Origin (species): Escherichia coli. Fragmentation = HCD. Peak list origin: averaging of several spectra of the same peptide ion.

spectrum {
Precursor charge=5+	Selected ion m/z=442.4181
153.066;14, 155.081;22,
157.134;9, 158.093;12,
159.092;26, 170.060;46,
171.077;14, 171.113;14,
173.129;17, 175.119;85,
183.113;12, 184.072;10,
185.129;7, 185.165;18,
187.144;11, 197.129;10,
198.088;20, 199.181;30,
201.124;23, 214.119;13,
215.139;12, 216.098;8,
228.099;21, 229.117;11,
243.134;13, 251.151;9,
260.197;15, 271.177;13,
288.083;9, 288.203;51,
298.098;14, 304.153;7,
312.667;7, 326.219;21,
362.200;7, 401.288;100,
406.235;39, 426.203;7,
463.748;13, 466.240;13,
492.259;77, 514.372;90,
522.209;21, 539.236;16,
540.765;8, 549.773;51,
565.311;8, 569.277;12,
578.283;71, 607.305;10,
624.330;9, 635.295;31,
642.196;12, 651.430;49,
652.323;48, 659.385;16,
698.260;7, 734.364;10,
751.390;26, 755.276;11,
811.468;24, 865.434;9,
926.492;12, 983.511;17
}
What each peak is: internal AI-CO at 157.134; y1-NH3 at 158.093; imm. W at 159.092; y1 at 175.119; internal AI at 185.129; internal NT-H2O at 198.088; internal VN at 214.119; internal NT at 216.098; internal HI at 251.151; y2-NH3 at 271.177; internal N[Deamidated]GD at 288.083; y2 at 288.203; internal C[Carbamidomethyl]H at 298.098; y5++ at 326.219; y3 at 401.288; y6++ at 406.235; y7++ at 463.748; y8++ at 492.259; y4 at 514.372; b5 at 539.236; y9-H2O++ at 540.765; y9++ at 549.773; y10-H2O++ at 569.277; y10++ at 578.283; a6 at 624.330; y5 at 651.430; b6 at 652.323; b7 at 751.390; y6 at 811.468; b8 at 865.434; y7 at 926.492; y8 at 983.511
Ranking:
  WGHSAIVNTSGN[Deamidated]GDC[Carbamidomethyl]HIILR: almost certain
Mods: deamidation on N12 and carbamidomethylation on C15
Elemental formula: C94H146N30O30S
Species: Escherichia coli
Residues the ladder does not order: W1-A5, T9-S10